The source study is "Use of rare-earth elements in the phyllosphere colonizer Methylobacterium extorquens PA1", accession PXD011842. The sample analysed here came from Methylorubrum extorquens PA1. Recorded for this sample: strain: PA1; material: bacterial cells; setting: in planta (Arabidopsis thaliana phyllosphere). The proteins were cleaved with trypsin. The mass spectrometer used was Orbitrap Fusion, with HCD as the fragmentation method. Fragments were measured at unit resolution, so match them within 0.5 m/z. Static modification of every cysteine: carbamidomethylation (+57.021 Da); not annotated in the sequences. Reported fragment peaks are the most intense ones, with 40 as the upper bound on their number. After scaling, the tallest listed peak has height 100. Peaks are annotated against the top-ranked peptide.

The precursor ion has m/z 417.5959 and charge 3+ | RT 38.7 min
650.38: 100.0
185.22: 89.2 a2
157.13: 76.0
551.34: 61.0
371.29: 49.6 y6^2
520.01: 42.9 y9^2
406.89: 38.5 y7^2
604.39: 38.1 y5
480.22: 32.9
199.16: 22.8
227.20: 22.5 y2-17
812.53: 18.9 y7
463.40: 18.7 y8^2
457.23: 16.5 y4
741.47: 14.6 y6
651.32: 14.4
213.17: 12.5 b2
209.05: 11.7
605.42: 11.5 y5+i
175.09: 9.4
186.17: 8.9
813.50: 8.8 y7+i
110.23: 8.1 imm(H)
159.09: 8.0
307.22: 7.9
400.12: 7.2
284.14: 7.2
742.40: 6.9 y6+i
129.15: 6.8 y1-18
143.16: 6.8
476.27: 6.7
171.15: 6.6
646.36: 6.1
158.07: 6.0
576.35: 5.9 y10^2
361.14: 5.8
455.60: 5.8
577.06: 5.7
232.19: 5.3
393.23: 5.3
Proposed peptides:
1. VILLAHFGRPK (confident, 99%)
PTMs: none
Chemical formula: C60H99N17O12
Precursor mass error: -0.0 ppm
Bonds covered: 7 of 10
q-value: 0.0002
From protein: Phosphoglycerate kinase (pgk, A9W5A7)
Position in protein: 56-66
Neutral mass: 1249.766 Da
Order taken from the database: G8-K11